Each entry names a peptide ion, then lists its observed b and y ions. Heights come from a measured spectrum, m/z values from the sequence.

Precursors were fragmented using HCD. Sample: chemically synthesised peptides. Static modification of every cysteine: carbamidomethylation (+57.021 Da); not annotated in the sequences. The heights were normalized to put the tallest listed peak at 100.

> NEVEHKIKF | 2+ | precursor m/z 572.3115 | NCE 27
166.086 16.0 [y1]
244.093 51.0 [b2]
294.181 41.0 [y2]
343.161 20.0 [b3]
450.769 17.0 [y7^2]
489.772 100.0 [b8^2]
515.290 16.0 [y8^2]
535.360 9.0 [y4]
609.263 9.0 [b5]
672.419 24.0 [y5]
737.358 15.0 [b6]
801.462 33.0 [y6]
850.442 43.0 [b7]
900.530 46.0 [y7]

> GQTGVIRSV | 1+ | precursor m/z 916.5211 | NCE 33
344.156 47.6 [b4]
443.225 100.0 [b5]
556.309 38.1 [b6]
712.410 85.7 [b7]
799.442 61.9 [b8]

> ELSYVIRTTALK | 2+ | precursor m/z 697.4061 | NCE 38
147.113 77.0 [y1]
243.134 39.0 [b2]
260.197 35.0 [y2]
330.166 17.0 [b3]
331.234 10.0 [y3]
432.282 3.0 [y4]
451.295 2.0 [y8^2]
493.229 2.0 [b4]
532.827 7.0 [y9^2]
533.329 9.0 [y5]
576.343 14.0 [y10^2]
632.885 6.0 [y11^2]
689.430 25.0 [y6]
802.515 58.0 [y7]
861.483 3.0 [b7]
901.583 57.0 [y8]
962.531 2.0 [b8]
1063.578 10.0 [b9]
1064.646 45.0 [y9]
1134.615 33.0 [b10]
1151.678 100.0 [y10]
1247.699 10.0 [b11]
1264.762 3.0 [y11]

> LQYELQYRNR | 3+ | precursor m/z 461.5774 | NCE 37
175.119 25.0 [y1]
242.150 24.0 [b2]
289.162 12.0 [y2]
304.667 4.0 [y4^2]
368.696 7.0 [y5^2]
405.213 2.0 [b3]
425.238 50.0 [y6^2]
445.263 2.0 [y3]
489.759 31.0 [y7^2]
534.256 2.0 [b4]
571.291 100.0 [y8^2]
608.326 4.0 [y4]
635.320 22.0 [y9^2]
736.385 3.0 [y5]
849.469 3.0 [y6]
978.512 2.0 [y7]

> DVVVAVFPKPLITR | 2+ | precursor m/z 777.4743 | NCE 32
175.119 6.0 [y1]
215.103 49.0 [b2]
276.167 3.0 [y2]
314.171 83.0 [b3]
389.251 2.0 [y3]
412.771 8.0 [y7^2]
413.239 42.0 [b4]
484.277 68.0 [b5]
486.305 16.0 [y8^2]
535.840 7.0 [y9^2]
571.358 20.0 [y10^2]
583.345 21.0 [b6]
599.388 14.0 [y5]
620.892 24.0 [y11^2]
670.427 16.0 [y12^2]
719.961 1.0 [y13^2]
727.482 4.0 [y6]
730.413 2.0 [b7]
824.535 100.0 [y7]
971.604 64.0 [y8]
1070.672 34.0 [y9]
1141.709 45.0 [y10]
1240.778 20.0 [y11]
1339.846 2.0 [y12]

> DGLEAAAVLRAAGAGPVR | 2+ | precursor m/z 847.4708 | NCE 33
175.119 18.0 [y1]
286.140 6.0 [b3]
371.240 2.0 [y3]
415.182 4.0 [b4]
428.262 3.0 [y4]
486.219 4.0 [b5]
533.828 2.0 [y11^2]
556.320 3.0 [y6]
557.257 4.0 [b6]
569.346 2.0 [y12^2]
604.865 2.0 [y13^2]
627.357 5.0 [y7]
628.294 4.0 [b7]
640.383 22.0 [y14^2]
662.354 1.0 [b15^2]
698.394 6.0 [y8]
704.905 2.0 [y15^2]
727.362 2.0 [b8]
789.957 100.0 [y17^2]
840.446 1.0 [b9]
996.547 3.0 [b10]
1138.621 2.0 [b12]
1266.680 2.0 [b14]
1323.702 4.0 [b15]
1519.823 5.0 [b17]

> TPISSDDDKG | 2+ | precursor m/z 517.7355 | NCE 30
199.108 33.0 [b2]
204.134 12.0 [y2]
312.192 19.0 [b3]
319.161 21.0 [y3]
399.224 7.0 [b4]
418.685 3.0 [y8^2]
434.188 6.0 [y4]
467.212 100.0 [y9^2]
549.215 5.0 [y5]
601.283 3.0 [b6]
636.247 23.0 [y6]
716.310 8.0 [b7]
723.279 94.0 [y7]
831.337 12.0 [b8]
836.363 46.0 [y8]
933.416 7.0 [y9]